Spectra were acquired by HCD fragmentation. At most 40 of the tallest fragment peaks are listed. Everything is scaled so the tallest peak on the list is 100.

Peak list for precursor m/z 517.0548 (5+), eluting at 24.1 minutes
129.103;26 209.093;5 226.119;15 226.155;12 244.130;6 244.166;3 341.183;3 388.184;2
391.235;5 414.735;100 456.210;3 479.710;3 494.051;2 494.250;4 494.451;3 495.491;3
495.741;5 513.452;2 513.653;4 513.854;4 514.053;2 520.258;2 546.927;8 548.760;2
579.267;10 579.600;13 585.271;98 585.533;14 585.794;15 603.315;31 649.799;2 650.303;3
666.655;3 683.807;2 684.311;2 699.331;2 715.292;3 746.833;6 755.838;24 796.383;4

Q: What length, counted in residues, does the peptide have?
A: 23 amino acid residues.

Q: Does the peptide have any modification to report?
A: The answer is no.

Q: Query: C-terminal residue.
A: It is lysine (K).

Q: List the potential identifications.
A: DKPDKPDDKPDDSGKDPKPDFPK
Match probability: 0.99

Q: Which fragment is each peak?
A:
mz,ion
129.103,y1-H2O
226.119,b2-H2O
226.155,y2-H2O
244.130,b2
244.166,y2
341.183,b3
388.184,DSGK internal
391.235,y3
414.735,y7(2+)
456.210,b4
494.051,y22(5+)
494.250,y22(5+) M+1
494.451,y22(5+) M+2
513.452,precursor-H2O(5+)
513.653,precursor-NH3(5+)
513.854,precursor-NH3(5+) M+1
514.053,precursor-NH3(5+) M+2
520.258,b9(2+)
546.927,b15(3+)
585.271,b16(3+)
603.315,y5
666.655,y18(3+)
683.807,b12(2+)
684.311,b12(2+) M+1
746.833,b14-H2O(2+)
755.838,b14(2+)
796.383,b7